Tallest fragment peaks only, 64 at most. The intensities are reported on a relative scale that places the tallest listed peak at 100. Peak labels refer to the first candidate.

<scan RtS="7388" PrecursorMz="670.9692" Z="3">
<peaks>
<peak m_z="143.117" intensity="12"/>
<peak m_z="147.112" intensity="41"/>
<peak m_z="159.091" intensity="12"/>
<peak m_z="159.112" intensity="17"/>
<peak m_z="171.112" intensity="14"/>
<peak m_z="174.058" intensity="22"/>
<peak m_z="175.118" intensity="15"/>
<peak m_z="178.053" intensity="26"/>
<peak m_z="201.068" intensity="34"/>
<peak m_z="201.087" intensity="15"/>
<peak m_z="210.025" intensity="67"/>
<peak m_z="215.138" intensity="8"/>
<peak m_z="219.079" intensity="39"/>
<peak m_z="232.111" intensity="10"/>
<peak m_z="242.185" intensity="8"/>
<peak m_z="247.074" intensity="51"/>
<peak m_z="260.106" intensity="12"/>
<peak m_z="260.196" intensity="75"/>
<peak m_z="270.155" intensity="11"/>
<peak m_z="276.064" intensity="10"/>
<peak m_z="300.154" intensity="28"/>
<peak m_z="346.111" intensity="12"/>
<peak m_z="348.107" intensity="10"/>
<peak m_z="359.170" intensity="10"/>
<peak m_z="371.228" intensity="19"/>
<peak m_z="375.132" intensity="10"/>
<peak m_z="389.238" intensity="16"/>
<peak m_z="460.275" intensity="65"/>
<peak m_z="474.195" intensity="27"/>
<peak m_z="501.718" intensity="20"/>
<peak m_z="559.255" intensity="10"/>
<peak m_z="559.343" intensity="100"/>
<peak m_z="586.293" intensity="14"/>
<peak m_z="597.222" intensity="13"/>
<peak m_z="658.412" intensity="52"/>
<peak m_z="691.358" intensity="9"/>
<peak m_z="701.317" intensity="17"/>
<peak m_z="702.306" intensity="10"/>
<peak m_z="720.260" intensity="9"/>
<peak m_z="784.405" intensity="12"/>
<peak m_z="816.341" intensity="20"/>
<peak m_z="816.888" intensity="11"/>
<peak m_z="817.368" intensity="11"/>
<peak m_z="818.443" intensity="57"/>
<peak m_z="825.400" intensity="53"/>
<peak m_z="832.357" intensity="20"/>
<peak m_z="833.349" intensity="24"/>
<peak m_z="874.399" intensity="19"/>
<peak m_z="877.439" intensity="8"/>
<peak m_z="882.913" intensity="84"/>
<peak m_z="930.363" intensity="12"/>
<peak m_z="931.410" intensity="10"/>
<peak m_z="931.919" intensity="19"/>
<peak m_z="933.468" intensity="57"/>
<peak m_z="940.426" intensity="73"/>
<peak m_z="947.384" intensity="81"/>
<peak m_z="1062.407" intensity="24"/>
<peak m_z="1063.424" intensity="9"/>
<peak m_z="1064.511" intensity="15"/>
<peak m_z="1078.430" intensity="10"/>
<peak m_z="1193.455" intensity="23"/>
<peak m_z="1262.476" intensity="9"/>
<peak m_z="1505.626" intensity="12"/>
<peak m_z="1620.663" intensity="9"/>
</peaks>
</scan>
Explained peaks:
147.112,y1+
260.196,y2+
389.238,y3+
460.275,y4+
559.343,y5+
658.412,y6+
818.443,y7+
933.468,y8+
1064.511,y9+
825.400,y14++
882.913,y15++
940.426,y16++
247.074,b2+
720.260,b6+
833.349,b7+
947.384,b8+
474.195,b8++
1078.430,b9+
1193.455,b10+
242.185,y2-H2O+
371.228,y3-H2O+
816.888,y14-NH3++
874.399,y15-NH3++
931.919,y16-NH3++
930.363,b8-NH3+
219.079,a2+
143.117,internal VA-CO
171.112,internal VA
201.087,internal AE
232.111,internal C[+57.0215]V-CO
260.106,internal C[+57.0215]V
276.064,internal DC[+57.0215]
300.154,internal VAE
375.132,internal DC[+57.0215]V
Interpretation: MDN[+0.9840]SRDLNMDC[+57.0215]VVAEIK (prob. 0.90)
Intensity explained: 70%
Bond coverage: 14 of 16
Neutral mass: 2009.886 Da

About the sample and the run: Species listed for the study: Homo sapiens and Mus musculus. Enzymatic digestion was performed using trypsin. What were the spectra measured on? Q Exactive.